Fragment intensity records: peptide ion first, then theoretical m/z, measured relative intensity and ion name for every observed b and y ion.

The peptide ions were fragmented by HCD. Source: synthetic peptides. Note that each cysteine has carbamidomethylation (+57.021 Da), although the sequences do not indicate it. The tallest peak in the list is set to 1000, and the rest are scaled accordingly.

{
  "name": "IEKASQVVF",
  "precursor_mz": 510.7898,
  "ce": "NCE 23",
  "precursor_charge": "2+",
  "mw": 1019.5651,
  "masses": [166.086,243.134,265.155,329.182,364.223,371.229,378.716,428.250,442.266,529.298,657.357,756.425,778.446,855.493,907.488],
  "heights": [450,90,280,20,20,30,500,440,20,10,100,1000,120,460,60],
  "label": ["y1","b2","y2","b6(2+)","y3","b3","b7(2+)","b8(2+)","b4","b5","b6","b7","y7","b8","y8"]
}

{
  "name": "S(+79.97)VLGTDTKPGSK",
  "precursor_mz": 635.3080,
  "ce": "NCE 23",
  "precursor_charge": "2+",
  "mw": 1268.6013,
  "masses": [147.113,267.074,380.158,388.219,437.180,445.733,502.275,516.314,538.227,551.809,617.362,653.254,732.389,833.436,882.397,890.458,1003.542],
  "heights": [40,220,290,420,40,110,910,40,30,180,270,80,180,150,60,1000,150],
  "label": ["y1","b2","b3","y4","b4","y9(2+)","y10(2+)","y5","b5","y11(2+)","y6","b6","y7","y8","b8","y9","y10"]
}

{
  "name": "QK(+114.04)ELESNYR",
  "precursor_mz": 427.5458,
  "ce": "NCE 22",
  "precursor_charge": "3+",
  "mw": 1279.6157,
  "masses": [175.119,226.616,270.132,307.169,334.654,338.182,371.204,371.690,391.196,415.206,452.225,500.246,539.257,576.786,613.330,668.300,742.373,781.384],
  "heights": [70,10,120,30,20,170,20,90,40,20,260,60,1000,20,70,210,40,20],
  "label": ["y1","y3(2+)","y4(2+)","b4(2+)","y5(2+)","y2","b2","b5(2+)","y6(2+)","b6(2+)","y3","b3","y4","y8(2+)","b4","y5","b5","y6"]
}

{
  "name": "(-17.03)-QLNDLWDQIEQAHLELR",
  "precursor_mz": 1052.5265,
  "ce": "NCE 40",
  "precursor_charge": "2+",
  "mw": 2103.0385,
  "masses": [175.119,225.123,288.203,339.166,417.246,454.193,530.330,567.277,667.389,738.426,753.357,866.484,995.527,1108.611,1236.670,1351.696,1537.776],
  "heights": [240,140,310,430,110,1000,110,130,180,170,140,160,350,170,220,280,180],
  "label": ["y1","b2","y2","b3","y3","b4","y4","b5","y5","y6","b6","y7","y8","y9","y10","y11","y12"]
}

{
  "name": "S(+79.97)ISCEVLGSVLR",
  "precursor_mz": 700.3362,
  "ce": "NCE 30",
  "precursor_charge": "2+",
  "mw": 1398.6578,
  "masses": [175.119,281.090,288.203,368.122,387.271,474.303,531.325,644.409,743.477,872.520,1032.551,1119.583],
  "heights": [270,160,160,150,60,120,970,1000,590,510,290,400],
  "label": ["y1","b2","y2","b3","y3","y4","y5","y6","y7","y8","y9","y10"]
}